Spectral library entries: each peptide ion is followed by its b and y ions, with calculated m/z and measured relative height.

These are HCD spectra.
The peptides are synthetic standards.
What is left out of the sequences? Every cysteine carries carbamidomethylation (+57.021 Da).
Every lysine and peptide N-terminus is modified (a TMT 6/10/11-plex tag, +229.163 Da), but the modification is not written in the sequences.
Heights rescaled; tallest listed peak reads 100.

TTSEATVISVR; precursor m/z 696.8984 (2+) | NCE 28
(175.1190, 100) = y1
(274.1874, 12) = y2
(287.1896, 6) = y5²⁺
(331.2179, 65) = b1
(361.2194, 18) = y3
(432.2656, 24) = b2
(474.3035, 6) = y4
(519.2976, 12) = b3
(573.3719, 12) = y5
(745.4567, 53) = y7
(820.4250, 29) = b6
(874.4993, 12) = y8
(919.4934, 41) = b7
(961.5313, 18) = y9
(1032.5775, 35) = b8
(1062.5790, 41) = y10
(1119.6095, 24) = b9
(1218.6779, 12) = b10

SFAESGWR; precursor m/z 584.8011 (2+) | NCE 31
(175.1190, 77) = y1
(317.2022, 29) = b1
(361.1983, 4) = y2
(418.2197, 6) = y3
(464.2707, 18) = b2
(505.2518, 100) = y4
(535.3077, 28) = b3
(634.2944, 8) = y5
(664.3503, 98) = b4
(705.3315, 18) = y6
(751.3824, 28) = b5
(808.4039, 92) = b6
(852.3999, 27) = y7
(994.4832, 29) = b7

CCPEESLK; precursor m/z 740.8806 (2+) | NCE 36
(376.2757, 64) = y1
(390.2009, 75) = b1
(466.2685, 4) = y6²⁺
(489.3598, 21) = y2
(546.2839, 3) = y7²⁺
(550.2315, 68) = b2
(576.3918, 52) = y3
(705.4344, 30) = y4
(776.3268, 25) = b4
(834.4770, 8) = y5
(905.3694, 40) = b5
(931.5298, 100) = y6
(992.4015, 28) = b6
(1091.5604, 41) = y7
(1105.4856, 20) = b7

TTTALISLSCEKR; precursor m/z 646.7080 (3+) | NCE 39
(175.1190, 49) = y1
(266.6920, 22) = y2²⁺
(331.2179, 27) = b1
(411.2287, 2) = y4²⁺
(432.2656, 11) = b2
(511.2867, 3) = y6²⁺
(532.3768, 8) = y2
(533.3132, 32) = b3
(554.8027, 5) = y7²⁺
(604.3503, 100) = b4
(611.3448, 6) = y8²⁺
(661.4194, 3) = y3
(667.8868, 3) = y9²⁺
(703.4053, 6) = y10²⁺
(717.4344, 75) = b5
(753.9292, 3) = y11²⁺
(821.4501, 5) = y4
(830.5185, 16) = b6
(882.5025, 10) = b12²⁺
(908.4821, 20) = y5
(917.5505, 13) = b7
(1021.5662, 11) = y6
(1108.5983, 34) = y7
(1221.6823, 16) = y8
(1334.7664, 10) = y9
(1405.8035, 5) = y10
(1506.8511, 4) = y11

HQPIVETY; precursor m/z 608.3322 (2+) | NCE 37
(182.0812, 22) = y1
(283.1288, 14) = y2
(353.2159, 31) = b4²⁺
(367.2291, 27) = b1
(402.7501, 6) = b5²⁺
(495.2877, 100) = b2
(592.3405, 7) = b3
(705.4245, 29) = b4
(804.4929, 14) = b5
(933.5355, 8) = b6

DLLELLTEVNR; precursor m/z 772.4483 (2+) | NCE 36
(175.1190, 58) = y1
(289.1619, 9) = y2
(345.1971, 91) = b1
(388.2303, 39) = y3
(458.2812, 54) = b2
(517.2729, 10) = y4
(571.3653, 45) = b3
(618.3206, 21) = y5
(700.4079, 100) = b4
(731.4046, 29) = y6
(813.4919, 84) = b5
(844.4887, 46) = y7
(926.5760, 45) = b6
(973.5313, 47) = y8
(1027.6237, 20) = b7
(1086.6154, 47) = y9
(1156.6663, 29) = b8
(1199.6995, 57) = y10
(1255.7347, 10) = b9
(1369.7776, 14) = b10

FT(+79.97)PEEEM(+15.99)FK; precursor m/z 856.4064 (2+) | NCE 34
(376.2757, 100) = y1
(377.2386, 70) = b1
(523.3442, 30) = y2
(558.2526, 74) = b2
(577.7837, 4) = y7²⁺
(670.3796, 9) = y3
(799.4221, 10) = y4
(913.3906, 7) = b5
(928.4647, 9) = y5
(1042.4332, 10) = b6
(1154.5601, 97) = y7

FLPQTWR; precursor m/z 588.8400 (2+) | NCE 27
(175.1190, 93) = y1
(361.1983, 14) = y2
(377.2386, 71) = b1
(490.3227, 100) = b2
(687.3573, 79) = y5
(715.4340, 36) = b4
(800.4413, 36) = y6
(816.4817, 50) = b5
(1002.5610, 21) = b6

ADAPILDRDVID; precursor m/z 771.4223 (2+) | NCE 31
(247.1288, 4) = y2
(301.2073, 12) = b1
(416.2343, 76) = b2
(487.2714, 25) = b3
(541.3138, 11) = b8²⁺
(584.3242, 2) = b4
(598.8273, 48) = b9²⁺
(617.3253, 33) = y5
(648.3615, 32) = b10²⁺
(697.4082, 16) = b5
(704.9035, 100) = b11²⁺
(732.3522, 3) = y6
(810.4922, 9) = b6
(845.4363, 3) = y7
(925.5192, 20) = b7
(1055.5731, 14) = y9
(1126.6102, 34) = y10
(1241.6372, 7) = y11

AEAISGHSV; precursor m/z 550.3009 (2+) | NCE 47
(118.0863, 4) = y1
(205.1183, 5) = y2
(301.2073, 17) = b1
(342.1772, 2) = y3
(430.2499, 65) = b2
(491.7614, 2) = b8²⁺
(501.2870, 100) = b3
(614.3711, 42) = b4
(701.4031, 36) = b5
(758.4246, 30) = b6

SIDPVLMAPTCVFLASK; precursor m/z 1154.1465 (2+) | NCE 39
(317.2022, 22) = b1
(376.2757, 12) = y1
(430.2863, 13) = b2
(463.3078, 18) = y2
(534.3448, 17) = y3
(545.3132, 100) = b3
(642.3660, 7) = b4
(647.4290, 10) = y4
(741.4344, 17) = b5
(794.4974, 10) = y5
(854.5185, 18) = b6
(893.5658, 3) = y6
(985.5590, 11) = b7
(1053.5964, 2) = y7
(1056.5961, 11) = b8
(1154.6440, 5) = y8
(1251.6969, 14) = y9
(1322.7340, 5) = y10
(1453.7744, 3) = y11
(1566.8585, 2) = y12
(1762.9797, 2) = y14

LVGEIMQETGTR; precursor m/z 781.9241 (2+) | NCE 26
(175.1190, 21) = y1
(276.1666, 2) = y2
(333.1881, 4) = y3
(343.2543, 100) = b1
(434.2358, 42) = y4
(442.3227, 46) = b2
(499.3441, 9) = b3
(563.2784, 5) = y5
(628.3867, 30) = b4
(691.3369, 7) = y6
(741.4708, 30) = b5

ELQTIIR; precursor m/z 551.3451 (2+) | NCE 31
(175.1190, 100) = y1
(288.2030, 6) = y2
(359.2128, 32) = b1
(401.2871, 3) = y3
(472.2969, 15) = b2
(502.3347, 9) = y4
(600.3555, 27) = b3
(630.3933, 14) = y5
(701.4031, 74) = b4
(743.4774, 40) = y6
(814.4872, 99) = b5
(927.5712, 53) = b6